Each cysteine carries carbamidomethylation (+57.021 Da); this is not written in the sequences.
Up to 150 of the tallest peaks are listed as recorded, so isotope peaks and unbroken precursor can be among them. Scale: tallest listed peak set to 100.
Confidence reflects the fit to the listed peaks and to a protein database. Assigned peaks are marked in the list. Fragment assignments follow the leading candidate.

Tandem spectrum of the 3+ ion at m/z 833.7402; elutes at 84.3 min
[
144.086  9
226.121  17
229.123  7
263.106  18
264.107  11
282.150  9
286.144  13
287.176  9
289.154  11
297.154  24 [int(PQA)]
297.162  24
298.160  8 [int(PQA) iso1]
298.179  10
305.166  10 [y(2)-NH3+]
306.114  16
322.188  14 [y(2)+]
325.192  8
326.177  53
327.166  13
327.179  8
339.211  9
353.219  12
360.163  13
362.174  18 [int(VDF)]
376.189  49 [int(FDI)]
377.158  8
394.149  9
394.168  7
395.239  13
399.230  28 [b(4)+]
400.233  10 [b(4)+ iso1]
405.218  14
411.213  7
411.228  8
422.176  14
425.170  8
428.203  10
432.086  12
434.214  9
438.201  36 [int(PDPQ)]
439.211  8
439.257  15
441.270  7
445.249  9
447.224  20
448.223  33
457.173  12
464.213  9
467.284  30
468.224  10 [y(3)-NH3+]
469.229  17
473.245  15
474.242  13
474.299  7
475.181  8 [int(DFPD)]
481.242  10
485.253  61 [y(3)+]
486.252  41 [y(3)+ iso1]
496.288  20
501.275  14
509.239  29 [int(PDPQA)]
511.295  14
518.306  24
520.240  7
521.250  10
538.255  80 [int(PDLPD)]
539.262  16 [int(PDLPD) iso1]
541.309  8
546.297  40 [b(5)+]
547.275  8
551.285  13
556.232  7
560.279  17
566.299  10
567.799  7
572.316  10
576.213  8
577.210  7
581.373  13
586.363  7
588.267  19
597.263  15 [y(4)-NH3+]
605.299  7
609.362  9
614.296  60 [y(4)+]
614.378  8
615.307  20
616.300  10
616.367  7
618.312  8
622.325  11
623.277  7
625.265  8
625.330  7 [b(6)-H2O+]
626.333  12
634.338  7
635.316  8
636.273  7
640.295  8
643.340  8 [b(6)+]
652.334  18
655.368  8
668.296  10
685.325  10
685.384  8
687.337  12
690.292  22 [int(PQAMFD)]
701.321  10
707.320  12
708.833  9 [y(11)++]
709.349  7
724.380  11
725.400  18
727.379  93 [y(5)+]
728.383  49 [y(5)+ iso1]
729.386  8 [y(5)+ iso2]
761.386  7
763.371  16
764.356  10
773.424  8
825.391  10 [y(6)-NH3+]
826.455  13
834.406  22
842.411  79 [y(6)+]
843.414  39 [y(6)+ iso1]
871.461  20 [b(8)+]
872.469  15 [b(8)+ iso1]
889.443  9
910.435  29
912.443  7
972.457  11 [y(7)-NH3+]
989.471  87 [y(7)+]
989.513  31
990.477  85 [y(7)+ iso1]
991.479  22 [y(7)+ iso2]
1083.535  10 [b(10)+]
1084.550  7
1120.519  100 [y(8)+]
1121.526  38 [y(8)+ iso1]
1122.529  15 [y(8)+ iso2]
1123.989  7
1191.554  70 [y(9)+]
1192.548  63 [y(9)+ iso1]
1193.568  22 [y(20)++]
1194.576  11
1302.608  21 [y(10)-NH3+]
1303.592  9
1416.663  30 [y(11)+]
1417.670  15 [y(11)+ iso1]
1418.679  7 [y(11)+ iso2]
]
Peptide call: LAVDFPDLPDPQAMFDIEYFR
Confidence: 0.99
PTMs: none
Molecular formula: C117H167N25O34S
Calculated mass: 2498.1828 Da
Share of listed intensity explained: 54%
Bonds covered: 14 of 20
From protein: NAD-dependent protein deacetylase sirtuin-1 (SIRT1, Q96EB6)
Protein positions: 283-303

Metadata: Sample: Homo sapiens. Sample conditions: material: recombinant Sirt1; treatment: DSBU cross-linking; extract: AspN and trypsin digest. The proteins had been digested by trypsin.